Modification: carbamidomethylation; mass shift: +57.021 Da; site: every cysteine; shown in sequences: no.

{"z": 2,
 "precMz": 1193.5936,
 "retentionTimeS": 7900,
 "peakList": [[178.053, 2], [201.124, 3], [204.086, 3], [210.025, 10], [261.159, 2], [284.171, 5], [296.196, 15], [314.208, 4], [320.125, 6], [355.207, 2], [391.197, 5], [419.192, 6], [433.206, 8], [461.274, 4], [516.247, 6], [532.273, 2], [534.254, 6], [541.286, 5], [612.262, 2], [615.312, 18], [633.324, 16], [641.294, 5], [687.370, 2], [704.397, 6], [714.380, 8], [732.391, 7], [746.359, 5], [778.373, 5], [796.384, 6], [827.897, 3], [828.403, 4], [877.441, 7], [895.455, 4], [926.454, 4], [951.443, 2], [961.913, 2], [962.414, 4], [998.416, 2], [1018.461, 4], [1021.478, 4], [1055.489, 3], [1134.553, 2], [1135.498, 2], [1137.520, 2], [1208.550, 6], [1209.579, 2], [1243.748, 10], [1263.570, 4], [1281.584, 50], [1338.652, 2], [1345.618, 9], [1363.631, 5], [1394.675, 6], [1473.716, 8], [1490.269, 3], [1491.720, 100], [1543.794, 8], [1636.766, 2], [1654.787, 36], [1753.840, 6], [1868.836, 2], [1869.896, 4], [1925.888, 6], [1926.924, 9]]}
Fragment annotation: y12 at 1491.72 | y10 at 1281.58 | y13 at 1654.79 | b6-H2O at 615.31 | b6 at 633.32 | b3-H2O at 296.20 | y12-H2O at 1473.72 | internal LFGD at 433.21 | b7-H2O at 714.38 | b7 at 732.39 | y14(2+) at 877.44 | y16 at 1925.89 | internal FGDV at 419.19 | a7 at 704.40 | y11 at 1394.68 | y14 at 1753.84 | internal FGD at 320.13 | y10(2+) at 641.29 | y12(2+) at 746.36 | y4 at 541.29 | y2 at 284.17 | b8 at 895.46 | b4 at 461.27 | y7 at 926.45 | b3 at 314.21 | y10-H2O at 1263.57 | y13(2+)+i at 828.40 | y13(2+) at 827.90 | b2 at 201.12 | y8 at 1055.49 | y13-H2O at 1636.77 | y3 at 355.21 | internal LF at 261.16 | internal PEEQQ at 612.26
Assignment: VTLFGDVYPLPEEQQEWAHK
ID confidence: 99%
Formula: C111H160N26O33; Theoretical neutral mass: 2385.1641 Da; Matched intensity: 73%; Backbone bonds with an ion: 13 of 19; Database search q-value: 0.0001; Measured neutral mass: 2385.173 Da

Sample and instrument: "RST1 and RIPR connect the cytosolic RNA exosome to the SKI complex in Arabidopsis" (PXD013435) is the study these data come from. The biological source of the sample is Arabidopsis thaliana. Flower buds lysed in Tris/NaCl/Triton buffer; anti-GFP (or anti-HA control) magnetic microbead IP on MACS columns; on-bead elution, trypsin digestion; nanoLC-MS/MS on EASY-nLC 1000 with Q Exactive Plus. Conditions of this sample: strain: Col-0; material: flower buds. Enzymatic digestion was performed using trypsin.